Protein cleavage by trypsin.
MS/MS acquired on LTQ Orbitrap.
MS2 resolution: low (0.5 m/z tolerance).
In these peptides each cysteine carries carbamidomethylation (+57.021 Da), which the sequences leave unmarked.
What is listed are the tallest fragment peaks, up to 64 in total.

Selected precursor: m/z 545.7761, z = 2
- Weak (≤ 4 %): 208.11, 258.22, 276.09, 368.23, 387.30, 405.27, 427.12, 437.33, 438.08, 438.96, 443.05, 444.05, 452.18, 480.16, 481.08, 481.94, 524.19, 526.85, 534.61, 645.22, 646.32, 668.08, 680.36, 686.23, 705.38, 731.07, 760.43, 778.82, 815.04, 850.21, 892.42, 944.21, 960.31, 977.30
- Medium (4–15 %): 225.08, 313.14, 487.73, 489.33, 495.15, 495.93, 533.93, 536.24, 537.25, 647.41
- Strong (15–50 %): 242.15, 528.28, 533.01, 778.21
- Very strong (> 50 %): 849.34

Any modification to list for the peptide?
Nope.

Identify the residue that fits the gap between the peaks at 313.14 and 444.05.
Subtraction gives 130.91, which matches the residue mass of methionine (M) (131.04).

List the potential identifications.
LQAMLEEEK (high)

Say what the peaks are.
{"b2-NH3": 225.08, "b2": 242.15, "b3": 313.14, "y3": 405.27, "b4": 444.05, "y8-H2O++": 480.16, "y8++": 489.33, "y5": 647.41, "b6": 686.23, "y6": 778.21, "y7": 849.34, "y7 iso1": 850.21, "b8": 944.21, "y8-NH3": 960.31, "y8": 977.30}

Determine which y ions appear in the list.
y3, y5, y6, y7 and y8.

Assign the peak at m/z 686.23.
At m/z 686.23: b6, corresponding to the first 6 residues (LQAMLE), charge 1+.